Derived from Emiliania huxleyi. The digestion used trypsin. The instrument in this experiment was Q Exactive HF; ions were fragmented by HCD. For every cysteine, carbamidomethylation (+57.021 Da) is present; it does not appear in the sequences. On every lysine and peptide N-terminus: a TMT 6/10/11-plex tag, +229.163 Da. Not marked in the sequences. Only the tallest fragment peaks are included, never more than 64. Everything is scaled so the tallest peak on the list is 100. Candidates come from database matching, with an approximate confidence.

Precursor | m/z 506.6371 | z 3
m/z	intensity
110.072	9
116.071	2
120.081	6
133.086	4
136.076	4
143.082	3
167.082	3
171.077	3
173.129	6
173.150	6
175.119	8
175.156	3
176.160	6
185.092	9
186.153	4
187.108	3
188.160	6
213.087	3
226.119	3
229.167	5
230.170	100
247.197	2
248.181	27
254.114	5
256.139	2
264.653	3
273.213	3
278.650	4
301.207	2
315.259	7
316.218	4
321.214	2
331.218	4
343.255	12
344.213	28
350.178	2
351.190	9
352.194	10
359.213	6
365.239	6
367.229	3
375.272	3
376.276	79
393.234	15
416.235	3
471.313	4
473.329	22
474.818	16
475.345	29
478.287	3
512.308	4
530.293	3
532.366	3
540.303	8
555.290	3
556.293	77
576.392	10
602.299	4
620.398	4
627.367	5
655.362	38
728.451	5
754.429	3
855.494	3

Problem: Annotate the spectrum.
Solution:
| m/z | ion |
|---|---|
| 376.276 | y1 |
| 475.345 | y2 |
| 576.392 | y3 |
| 344.213 | b1 |
| 556.293 | b3 |
| 655.362 | b4 |
| 754.429 | b5 |
| 316.218 | a1 |
| 627.367 | a4 |
| 230.170 | cleaved tag |

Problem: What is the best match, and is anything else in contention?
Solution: {"NPDVVSTTVK": "almost certain, 99%"}

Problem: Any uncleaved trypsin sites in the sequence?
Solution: Missed sites: 0.

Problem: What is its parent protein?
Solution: Clathrin heavy chain linker core motif domain-containing protein (EHUX00137_LOCUS25316, A0A7S3SR03), residues 1017 to 1026; it is shared, with other genes numbering 2.